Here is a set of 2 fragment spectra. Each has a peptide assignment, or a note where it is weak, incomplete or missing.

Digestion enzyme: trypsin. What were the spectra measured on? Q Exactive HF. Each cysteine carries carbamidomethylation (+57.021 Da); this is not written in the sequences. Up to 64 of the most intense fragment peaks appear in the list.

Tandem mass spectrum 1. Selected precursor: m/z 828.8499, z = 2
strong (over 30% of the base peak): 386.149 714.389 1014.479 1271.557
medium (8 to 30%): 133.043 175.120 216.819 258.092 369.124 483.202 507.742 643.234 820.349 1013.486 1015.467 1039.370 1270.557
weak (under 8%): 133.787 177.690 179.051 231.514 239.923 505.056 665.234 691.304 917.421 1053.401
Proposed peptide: CPQPCPPQ[Deamidated]QCQQK (25%); CPQPCPPQQCQQ[Deamidated]K (25%); CPQPCPPQQ[Deamidated]CQQK (25%); CPQPCPPQQCQ[Deamidated]QK (20%)
The fragments leave the site open.
Peak labels, taking the likeliest candidate: 133.043 is a(1), 258.092 is b(2), 369.124 is b(3)-17, 386.149 is b(3), 483.202 is b(4), 507.742 is y(8)(2+), 643.234 is b(5), 820.349 is y(6), 917.421 is y(7), 1014.479 is y(8), 1271.557 is y(10)

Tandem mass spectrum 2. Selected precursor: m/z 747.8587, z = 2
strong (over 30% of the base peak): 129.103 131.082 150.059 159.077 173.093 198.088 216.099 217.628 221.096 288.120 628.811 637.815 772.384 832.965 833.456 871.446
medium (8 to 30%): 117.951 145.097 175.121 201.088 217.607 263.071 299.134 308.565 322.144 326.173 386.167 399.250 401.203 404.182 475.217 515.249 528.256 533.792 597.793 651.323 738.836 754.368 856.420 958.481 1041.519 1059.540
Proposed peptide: SAELNKEVSTNTAM (99%)
PTMs: none | Order taken from the database: S1-A2, K6-E7
Peak labels: 131.082 is a(2), 145.097 is int(TA-28), 150.059 is y(1), 159.077 is b(2), 173.093 is int(TA), 198.088 is int(TN-18), 201.088 is int(AE), 216.099 is int(TN), 221.096 is y(2), 288.120 is b(3), 322.144 is y(3), 401.203 is b(4), 515.249 is b(5), 628.811 is b(12)-18(2+), 637.815 is b(12)(2+), 754.368 is b(7)-18, 772.384 is b(7), 871.446 is b(8), 958.481 is b(9), 1041.519 is b(10)-18, 1059.540 is b(10)